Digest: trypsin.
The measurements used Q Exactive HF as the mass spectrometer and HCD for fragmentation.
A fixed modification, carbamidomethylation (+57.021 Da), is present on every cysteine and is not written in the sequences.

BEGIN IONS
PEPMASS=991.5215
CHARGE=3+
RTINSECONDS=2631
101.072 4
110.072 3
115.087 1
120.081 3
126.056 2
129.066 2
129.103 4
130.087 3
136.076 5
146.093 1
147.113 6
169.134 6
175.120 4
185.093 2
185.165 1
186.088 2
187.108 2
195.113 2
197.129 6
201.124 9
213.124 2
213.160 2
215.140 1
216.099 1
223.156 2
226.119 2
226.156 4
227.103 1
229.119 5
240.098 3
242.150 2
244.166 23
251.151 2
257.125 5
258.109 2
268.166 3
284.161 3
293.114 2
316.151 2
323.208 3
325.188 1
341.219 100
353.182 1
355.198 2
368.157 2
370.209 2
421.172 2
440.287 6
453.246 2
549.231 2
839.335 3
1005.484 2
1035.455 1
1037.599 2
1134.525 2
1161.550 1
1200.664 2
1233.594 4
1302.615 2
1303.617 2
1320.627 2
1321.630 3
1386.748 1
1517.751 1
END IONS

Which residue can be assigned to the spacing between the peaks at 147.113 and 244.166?
The gap is 97.053, which matches proline (P), residue mass 97.053.

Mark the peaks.
imm. Q: 101.07
imm. H: 110.07
internal AG: 129.07
y1-H2O: 129.10
y1-NH3: 130.09
imm. Y: 136.08
y1: 147.11
internal PV-CO: 169.13
internal SP: 185.09
internal IV-CO: 185.17
internal GQ: 186.09
internal VS: 187.11
internal PP: 195.11
internal PV: 197.13
a2: 201.12
internal IV: 213.16
y2-H2O: 226.16
internal PE: 227.10
b2: 229.12
internal EQ-H2O: 240.10
internal QI: 242.15
y2: 244.17
internal QQ: 257.13
internal EQ: 258.11
internal PVA: 268.17
internal VSP: 284.16
internal YE: 293.11
b3: 316.15
y3-H2O: 323.21
internal PVAG: 325.19
y3: 341.22
internal SPVA: 355.20
internal QQI: 370.21
internal QYE: 421.17
y4: 440.29
internal PVAGQ: 453.25
internal QYEQ: 549.23
b7: 839.34
b9: 1035.46
y9: 1037.60
b10: 1134.53
y10: 1200.66
b11: 1233.59
b12-H2O: 1302.62
b12-H2O isotope: 1303.62
b12: 1320.63
b12 isotope: 1321.63

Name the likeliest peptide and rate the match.
DISPECHPVVVSPVAGQYEQQIVVPPK (0.99)

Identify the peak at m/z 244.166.
m/z 244.166 is due to y2, that is, the last 2 residues (PK), charge 1+.